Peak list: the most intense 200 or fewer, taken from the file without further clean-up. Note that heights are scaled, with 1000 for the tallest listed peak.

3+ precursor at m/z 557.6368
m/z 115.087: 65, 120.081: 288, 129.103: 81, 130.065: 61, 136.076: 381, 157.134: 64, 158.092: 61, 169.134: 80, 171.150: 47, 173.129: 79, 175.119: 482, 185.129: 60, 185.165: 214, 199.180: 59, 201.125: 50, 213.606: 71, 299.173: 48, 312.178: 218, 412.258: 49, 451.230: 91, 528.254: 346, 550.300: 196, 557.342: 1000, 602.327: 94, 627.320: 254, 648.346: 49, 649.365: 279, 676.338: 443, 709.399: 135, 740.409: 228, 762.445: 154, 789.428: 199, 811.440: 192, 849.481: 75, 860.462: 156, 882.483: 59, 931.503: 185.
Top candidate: RLDAGYLAALVSEHR
Match confidence: 99%
Not ruled out: nothing close
Modifications: none
Elemental formula: C73H119N23O22
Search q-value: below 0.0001
Neutral mass: 1669.889 Da
Order not fixed by the main ion series: R1-Y6, S12-E13
Peak identities:
immonium Y: 136.076
LA-CO internal: 157.134
y1-NH3: 158.092
y1: 175.119
LA internal: 185.129
y2: 312.178
y4: 528.254
y5: 627.320
a6: 648.346
b6: 676.338
y6: 740.409
b7: 789.428
y7: 811.440
b8: 860.462
y8: 882.483
b9: 931.503
Probably mixed in: LVRDPQLSIVVFER (3+), giving y3 451.230, y4 550.300, y5 649.365, b6 709.399, y7 849.481

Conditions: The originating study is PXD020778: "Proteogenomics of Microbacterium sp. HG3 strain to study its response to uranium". Species of origin: Microbacterium sp. Sample conditions: strain: HG3. Digest: trypsin. The measurements were made on Q Exactive HF.